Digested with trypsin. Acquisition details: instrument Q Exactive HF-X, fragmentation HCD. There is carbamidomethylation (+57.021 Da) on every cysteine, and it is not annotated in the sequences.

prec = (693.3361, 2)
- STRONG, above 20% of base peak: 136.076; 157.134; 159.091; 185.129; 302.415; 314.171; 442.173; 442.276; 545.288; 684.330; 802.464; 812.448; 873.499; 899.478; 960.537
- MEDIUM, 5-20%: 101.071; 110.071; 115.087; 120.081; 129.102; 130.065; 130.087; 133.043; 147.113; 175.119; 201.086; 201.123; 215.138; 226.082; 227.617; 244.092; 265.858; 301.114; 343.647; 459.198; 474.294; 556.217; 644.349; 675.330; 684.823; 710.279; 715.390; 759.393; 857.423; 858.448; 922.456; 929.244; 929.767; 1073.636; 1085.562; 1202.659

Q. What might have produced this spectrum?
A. QDGWSPAVPCLR, probability 99%

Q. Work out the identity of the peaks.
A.
| m/z | ion |
|---|---|
| 175.119 | y1 |
| 545.288 | y4 |
| 644.349 | y5 |
| 715.390 | y6 |
| 812.448 | y7 |
| 899.478 | y8 |
| 1085.562 | y9 |
| 244.092 | b2 |
| 301.114 | b3 |
| 226.082 | b2-H2O |
| 556.217 | b5-H2O |
| 101.071 | a1 |
| 684.330 | precursor-H2O++ |
| 684.823 | precursor-NH3++ |
| 133.043 | immonium C(cam) |
| 159.091 | immonium W |